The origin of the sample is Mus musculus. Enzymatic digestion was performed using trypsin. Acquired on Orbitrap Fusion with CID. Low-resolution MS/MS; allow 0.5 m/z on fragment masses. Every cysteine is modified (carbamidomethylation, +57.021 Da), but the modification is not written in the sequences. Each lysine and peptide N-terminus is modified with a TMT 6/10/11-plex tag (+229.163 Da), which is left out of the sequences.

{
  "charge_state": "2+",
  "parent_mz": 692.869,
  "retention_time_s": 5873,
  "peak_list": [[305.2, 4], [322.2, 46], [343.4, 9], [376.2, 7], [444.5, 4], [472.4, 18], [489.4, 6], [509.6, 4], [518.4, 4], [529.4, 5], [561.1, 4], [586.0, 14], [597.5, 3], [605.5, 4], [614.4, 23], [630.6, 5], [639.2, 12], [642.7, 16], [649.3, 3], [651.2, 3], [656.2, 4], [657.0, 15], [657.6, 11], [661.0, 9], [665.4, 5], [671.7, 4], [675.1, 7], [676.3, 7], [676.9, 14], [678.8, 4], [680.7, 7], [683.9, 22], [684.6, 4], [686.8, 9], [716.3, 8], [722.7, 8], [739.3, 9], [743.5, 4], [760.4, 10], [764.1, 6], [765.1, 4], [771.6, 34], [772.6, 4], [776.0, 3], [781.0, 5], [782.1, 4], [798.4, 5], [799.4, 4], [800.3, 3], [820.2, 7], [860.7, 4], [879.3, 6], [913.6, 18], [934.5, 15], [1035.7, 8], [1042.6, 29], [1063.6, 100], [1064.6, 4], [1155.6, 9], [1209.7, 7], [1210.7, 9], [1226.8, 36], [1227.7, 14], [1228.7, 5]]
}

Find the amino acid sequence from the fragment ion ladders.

In neutral form, the 2+ precursor at m/z 692.869 has a mass of 1383.723 Da.

y-ion series, C-terminus onward, starting at 19.018 (water plus a proton):
y2 322.2: +303.2 = possibly F + R, or M(+15.99) + R (order not shown)
y4 614.4: +292.2 = possibly E + Y (order not shown)
y5 743.5: +129.1 = E
y7 913.6: +170.1 = possibly A + V, or G + L/I (order not shown)
y8 1042.6: +129.0 = E
Taking the last y ion from MH+ leaves 342.1 = L/I with the terminal +229.16

The b series is read from the N-terminus and starts from a proton (1.007):
b1 343.4: +342.4 = L/I with the terminal +229.16
b2 472.4: +129.0 = E
b3 529.4: +57.0 = G
b5 771.6: +242.2 = possibly E + L/I, or N + Q (order not shown)
b6 934.5: +162.9 = Y
b7 1063.6: +129.1 = E
b8 1210.7: +147.1 = F
From: last b ion; to: whole peptide (MH+ - H2O); difference: 156.0 = R

Joining the ladders at b 529.4 and y 743.5: 112.8 = L/I

The matched sequence, IEGLEYEFR, has a theoretical mass of 1383.724 Da. These steps cannot tell L from I.

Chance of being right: 99%
Annotated peaks:
322.2 → y2
614.4 → y4
743.5 → y5
913.6 → y7
1042.6 → y8
343.4 → b1
472.4 → b2
529.4 → b3
771.6 → b5
934.5 → b6
1063.6 → b7
1210.7 → b8
305.2 → y2-NH3
597.5 → y4-NH3
444.5 → a2
1035.7 → a7
683.9 → precursor-H2O^2+
772.6 → b5 iso1
1064.6 → b7 iso1